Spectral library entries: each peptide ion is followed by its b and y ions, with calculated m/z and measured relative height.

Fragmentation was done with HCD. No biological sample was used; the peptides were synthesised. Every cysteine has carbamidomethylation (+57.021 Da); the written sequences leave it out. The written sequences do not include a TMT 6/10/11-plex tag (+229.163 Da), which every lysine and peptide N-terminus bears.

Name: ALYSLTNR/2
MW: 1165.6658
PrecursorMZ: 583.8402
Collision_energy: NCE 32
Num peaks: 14
175.119 999 y1
289.162 110 y2
301.207 779 b1
390.210 110 y3
414.291 639 b2
503.294 80 y4
577.355 569 b3
590.326 320 y5
664.387 939 b4
753.389 519 y6
777.471 709 b5
866.473 679 y7
878.518 490 b6
992.561 360 b7

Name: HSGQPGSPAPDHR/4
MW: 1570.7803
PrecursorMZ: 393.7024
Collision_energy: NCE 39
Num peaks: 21
156.593 20 y2++
175.119 300 y1
184.118 50 b1++
227.634 50 b2++
256.145 60 b3++
262.632 80 y4++
312.178 999 y2
320.174 390 b4++
367.229 230 b1
368.701 20 b5++
397.211 120 b6++
427.205 70 y3
440.727 20 b7++
454.261 80 b2
511.283 210 b3
524.258 230 y4
595.295 40 y5
639.341 529 b4
692.347 60 y6
793.415 20 b6
836.401 30 y8

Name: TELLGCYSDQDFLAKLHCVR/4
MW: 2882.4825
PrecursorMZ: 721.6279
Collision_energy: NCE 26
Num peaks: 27
175.119 100 y1
409.252 210 y8+++
434.218 90 y3
458.274 180 y9+++
460.260 100 b2
521.313 290 y6++
556.832 320 y7++
571.277 200 y4
573.345 749 b3
577.645 120 y12+++
606.656 300 y13+++
613.374 220 y8++
661.010 250 y14+++
684.361 150 y5
686.429 719 b4
686.908 480 y9++
733.361 310 y16+++
743.450 609 b5
744.421 699 y10++
808.451 370 y11++
808.750 180 y18+++
865.964 460 y12++
903.481 609 b6
909.480 999 y13++
991.012 280 y14++
1066.544 140 b7
1099.538 120 y16++

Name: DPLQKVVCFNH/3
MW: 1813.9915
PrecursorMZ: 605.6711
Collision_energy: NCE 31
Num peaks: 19
156.077 999 y1
270.120 210 y2
345.197 410 b1
417.188 70 y3
442.250 20 b2
520.829 280 b5++
555.334 40 b3
566.810 20 y7++
570.363 509 b6++
577.219 150 y4
619.897 779 b7++
630.840 10 y8++
676.287 50 y5
683.393 30 b4
699.913 440 b8++
735.908 180 y10++
773.447 290 b9++
775.356 10 y6
830.468 999 b10++